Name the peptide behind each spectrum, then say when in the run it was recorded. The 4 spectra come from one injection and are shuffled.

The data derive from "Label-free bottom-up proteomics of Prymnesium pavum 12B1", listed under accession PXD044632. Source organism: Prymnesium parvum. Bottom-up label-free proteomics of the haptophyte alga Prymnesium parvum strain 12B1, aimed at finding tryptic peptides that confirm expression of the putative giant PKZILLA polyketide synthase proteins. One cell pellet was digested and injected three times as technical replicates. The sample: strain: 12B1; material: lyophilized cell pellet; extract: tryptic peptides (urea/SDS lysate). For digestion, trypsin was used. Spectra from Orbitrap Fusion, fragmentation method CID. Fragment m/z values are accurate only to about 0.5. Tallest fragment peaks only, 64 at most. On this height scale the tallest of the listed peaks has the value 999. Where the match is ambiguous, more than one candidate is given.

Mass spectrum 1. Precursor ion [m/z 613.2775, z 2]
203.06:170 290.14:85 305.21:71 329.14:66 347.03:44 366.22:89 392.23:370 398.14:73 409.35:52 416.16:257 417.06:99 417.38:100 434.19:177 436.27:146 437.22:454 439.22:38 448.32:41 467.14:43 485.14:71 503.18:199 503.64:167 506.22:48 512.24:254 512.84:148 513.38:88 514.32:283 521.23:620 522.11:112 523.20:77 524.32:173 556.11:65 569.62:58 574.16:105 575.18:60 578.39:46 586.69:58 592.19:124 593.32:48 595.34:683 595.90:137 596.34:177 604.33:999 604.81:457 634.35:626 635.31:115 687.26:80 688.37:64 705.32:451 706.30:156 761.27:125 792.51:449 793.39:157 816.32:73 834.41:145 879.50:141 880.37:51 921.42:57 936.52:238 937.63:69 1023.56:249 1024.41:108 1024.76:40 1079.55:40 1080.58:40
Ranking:
  SDSGSSAIESGTK, 99%
Annotated peaks: 604.33 -> precursor-H2O++, 634.35 -> y6+, 521.23 -> b6+ or y5+, 705.32 -> y7+ or b8+, 792.51 -> y8+, 392.23 -> y4+, 416.16 -> b5-H2O+, 512.24 -> y11++, 1023.56 -> y11+, 936.52 -> y10+, 434.19 -> b5+, 203.06 -> b2+, 793.39 -> y8+ isotope, 834.41 -> b9+, 879.50 -> y9+, 592.19 -> b7+, 635.31 -> y6+ isotope, 1024.41 -> y11+ isotope, 574.16 -> b7-H2O+, 417.06 -> b5-H2O+ isotope, 290.14 -> b3+, 687.26 -> b8-H2O+, 816.32 -> b9-H2O+, 305.21 -> y3+, 937.63 -> y10+ isotope, 329.14 -> b4-H2O+, 921.42 -> b10+, 880.37 -> y9+ isotope, 593.32 -> b7+ isotope, 347.03 -> b4+, 1079.55 -> b12+
Elution time: 16.6 minutes

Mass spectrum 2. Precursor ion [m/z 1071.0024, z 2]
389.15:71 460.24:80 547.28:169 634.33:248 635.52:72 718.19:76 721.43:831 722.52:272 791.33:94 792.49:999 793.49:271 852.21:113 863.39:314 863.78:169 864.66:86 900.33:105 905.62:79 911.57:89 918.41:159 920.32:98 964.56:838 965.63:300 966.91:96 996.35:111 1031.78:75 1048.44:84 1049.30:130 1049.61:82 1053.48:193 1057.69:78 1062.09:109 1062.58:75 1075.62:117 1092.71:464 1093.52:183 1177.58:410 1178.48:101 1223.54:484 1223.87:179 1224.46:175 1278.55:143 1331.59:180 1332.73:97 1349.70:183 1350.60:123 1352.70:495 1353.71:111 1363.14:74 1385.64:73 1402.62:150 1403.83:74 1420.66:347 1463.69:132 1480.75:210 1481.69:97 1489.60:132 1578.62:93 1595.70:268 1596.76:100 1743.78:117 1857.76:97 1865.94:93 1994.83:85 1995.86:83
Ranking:
  VALDFDQEMQTAASSSALEK, 99%
Annotated peaks: 792.49 -> y8+, 964.56 -> y10+, 721.43 -> y7+, 1352.70 -> y13+, 1223.54 -> y12+, 1092.71 -> y11+, 1177.58 -> b10+, 1420.66 -> b13+, 863.39 -> y9+, 965.63 -> y10+ isotope, 722.52 -> y7+ isotope, 793.49 -> y8+ isotope, 1595.70 -> y15+, 634.33 -> y6+, 1480.75 -> y14+, 1093.52 -> y11+ isotope, 1349.70 -> b12+, 1331.59 -> b12-H2O+, 547.28 -> y5+, 918.41 -> b8+, 1402.62 -> b13-H2O+, 1278.55 -> b11+, 1463.69 -> y14-NH3+, 1489.60 -> b14-H2O+, 1049.30 -> b9+, 1350.60 -> b12+ isotope, 1075.62 -> y11-NH3+, 1353.71 -> y13+ isotope, 1062.09 -> precursor-H2O++, 900.33 -> b8-H2O+, 1178.48 -> b10+ isotope, 1596.76 -> y15+ isotope, 1481.69 -> y14+ isotope, 1857.76 -> y17+, 1865.94 -> b18+, 1994.83 -> b19+, 1995.86 -> b19+ isotope, 460.24 -> y4+, 635.52 -> y6+ isotope, 389.15 -> y3+
Elution time: 96.8 minutes

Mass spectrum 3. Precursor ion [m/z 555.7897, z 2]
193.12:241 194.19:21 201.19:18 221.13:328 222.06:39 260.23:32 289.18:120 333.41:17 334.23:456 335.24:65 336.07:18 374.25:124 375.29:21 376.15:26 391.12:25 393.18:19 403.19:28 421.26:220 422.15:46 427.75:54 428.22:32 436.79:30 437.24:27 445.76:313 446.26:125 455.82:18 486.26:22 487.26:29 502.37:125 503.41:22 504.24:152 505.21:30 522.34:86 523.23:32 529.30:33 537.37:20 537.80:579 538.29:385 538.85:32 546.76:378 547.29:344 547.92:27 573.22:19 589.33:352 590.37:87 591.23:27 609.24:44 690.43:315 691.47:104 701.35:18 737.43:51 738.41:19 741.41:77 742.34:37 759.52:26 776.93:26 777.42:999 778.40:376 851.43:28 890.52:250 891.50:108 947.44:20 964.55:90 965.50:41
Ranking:
  GYLSTSQNLK, 99%
Annotated peaks: 777.42 -> y7+, 334.23 -> b3+, 546.76 -> precursor-H2O++, 778.40 -> y7+ isotope, 589.33 -> y5+, 221.13 -> b2+, 690.43 -> y6+, 445.76 -> y8++, 890.52 -> y8+, 193.12 -> a2+, 421.26 -> b4+, 504.24 -> b5-H2O+, 502.37 -> y4+, 374.25 -> y3+, 891.50 -> y8+ isotope, 691.47 -> y6+ isotope, 964.55 -> b9+, 590.37 -> y5+ isotope, 522.34 -> b5+, 737.43 -> b7+, 422.15 -> b4+ isotope, 609.24 -> b6+, 965.50 -> b9+ isotope, 260.23 -> y2+, 523.23 -> b5+ isotope, 505.21 -> b5-H2O+ isotope, 403.19 -> b4-H2O+, 851.43 -> b8+, 759.52 -> y7-H2O+, 503.41 -> y4+ isotope, 375.29 -> y3+ isotope, 947.44 -> b9-NH3+, 738.41 -> b7+ isotope
Elution time: 44.1 minutes

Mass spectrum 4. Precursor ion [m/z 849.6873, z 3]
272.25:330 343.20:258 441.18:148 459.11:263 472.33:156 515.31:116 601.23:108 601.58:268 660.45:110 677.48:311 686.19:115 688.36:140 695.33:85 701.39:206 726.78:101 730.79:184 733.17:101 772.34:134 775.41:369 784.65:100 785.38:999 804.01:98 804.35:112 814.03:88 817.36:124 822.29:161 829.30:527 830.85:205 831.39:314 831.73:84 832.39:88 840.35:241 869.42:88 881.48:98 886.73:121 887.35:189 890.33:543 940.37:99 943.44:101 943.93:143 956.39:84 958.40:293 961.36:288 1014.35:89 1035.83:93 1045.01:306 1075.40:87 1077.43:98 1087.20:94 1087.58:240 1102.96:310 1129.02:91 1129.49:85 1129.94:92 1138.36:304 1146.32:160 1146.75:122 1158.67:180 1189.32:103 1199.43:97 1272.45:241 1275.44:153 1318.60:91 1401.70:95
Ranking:
  EAEEPTTEAEANEANADSSEEAPR, 99%
Annotated peaks: 890.33 -> y8+, 829.30 -> b16++, 775.41 -> y7+, 272.25 -> y2+, 1102.96 -> b21++, 1045.01 -> y20++, 1138.36 -> b22++, 958.40 -> b9+, 961.36 -> y9+, 459.11 -> b4+, 343.20 -> y3+, 1272.45 -> b12+, 1087.58 -> b10+, 701.39 -> b13++, 830.85 -> y16++, 887.35 -> b8+, 730.79 -> y14++, 1146.32 -> y11+, 472.33 -> y4+, 1275.44 -> y12+, 441.18 -> b4-H2O+, 688.36 -> y6+, 601.23 -> y5+, 943.44 -> y9-H2O+, 940.37 -> b9-H2O+, 1401.70 -> b13+, 869.42 -> b8-H2O+, 1075.40 -> y10+, 1129.49 -> y11-NH3+ or b22-H2O++, 695.33 -> y13++
Elution time: 50.1 minutes